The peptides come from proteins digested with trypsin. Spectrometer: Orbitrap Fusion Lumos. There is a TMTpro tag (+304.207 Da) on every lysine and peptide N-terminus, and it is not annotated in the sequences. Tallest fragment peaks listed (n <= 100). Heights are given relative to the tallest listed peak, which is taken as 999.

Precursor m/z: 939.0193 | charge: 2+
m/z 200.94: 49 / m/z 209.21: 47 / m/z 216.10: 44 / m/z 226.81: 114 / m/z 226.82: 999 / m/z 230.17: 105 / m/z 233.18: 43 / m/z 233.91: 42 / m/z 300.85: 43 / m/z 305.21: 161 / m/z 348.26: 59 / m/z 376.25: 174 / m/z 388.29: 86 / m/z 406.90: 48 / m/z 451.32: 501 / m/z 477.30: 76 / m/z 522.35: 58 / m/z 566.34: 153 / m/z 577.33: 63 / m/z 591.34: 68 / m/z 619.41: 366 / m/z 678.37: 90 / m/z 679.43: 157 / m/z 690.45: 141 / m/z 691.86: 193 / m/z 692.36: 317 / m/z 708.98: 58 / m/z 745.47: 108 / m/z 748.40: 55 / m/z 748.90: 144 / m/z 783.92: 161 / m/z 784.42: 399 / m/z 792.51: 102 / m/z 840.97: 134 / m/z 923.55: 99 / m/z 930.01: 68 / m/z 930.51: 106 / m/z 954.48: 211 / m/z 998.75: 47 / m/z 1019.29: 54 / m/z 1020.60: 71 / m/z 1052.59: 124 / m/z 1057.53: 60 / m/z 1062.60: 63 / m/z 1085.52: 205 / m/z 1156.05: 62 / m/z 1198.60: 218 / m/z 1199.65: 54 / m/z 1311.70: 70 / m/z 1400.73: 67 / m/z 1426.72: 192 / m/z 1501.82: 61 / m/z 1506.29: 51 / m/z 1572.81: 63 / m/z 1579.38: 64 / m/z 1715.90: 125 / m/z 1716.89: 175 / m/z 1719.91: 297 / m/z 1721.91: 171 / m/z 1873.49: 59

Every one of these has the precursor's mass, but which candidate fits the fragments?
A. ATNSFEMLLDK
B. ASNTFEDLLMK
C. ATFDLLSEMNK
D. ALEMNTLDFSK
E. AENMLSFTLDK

A, peptide ATNSFEMLLDK.

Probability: 0.90
Runners-up: ATNSFEMILDK (0.10)
Annotated peaks for the leading candidate: 216.10 [int. TN]; 305.21 [cleaved tag]; 348.26 [a1]; 376.25 [b1]; 451.32 [y1]; 477.30 [b2]; 566.34 [y2]; 591.34 [b3]; 678.37 [b4]; 679.43 [y3]; 691.86 [y9-H2O²⁺]; 692.36 [y9-NH3²⁺]; 792.51 [y4]; 923.55 [y5]; 930.01 [p-H2O²⁺]; 930.51 [p-NH3²⁺]; 954.48 [b6]; 1052.59 [y6]; 1057.53 [a7]; 1085.52 [b7]; 1198.60 [b8]; 1199.65 [y7]; 1311.70 [b9]; 1400.73 [y9]; 1426.72 [b10]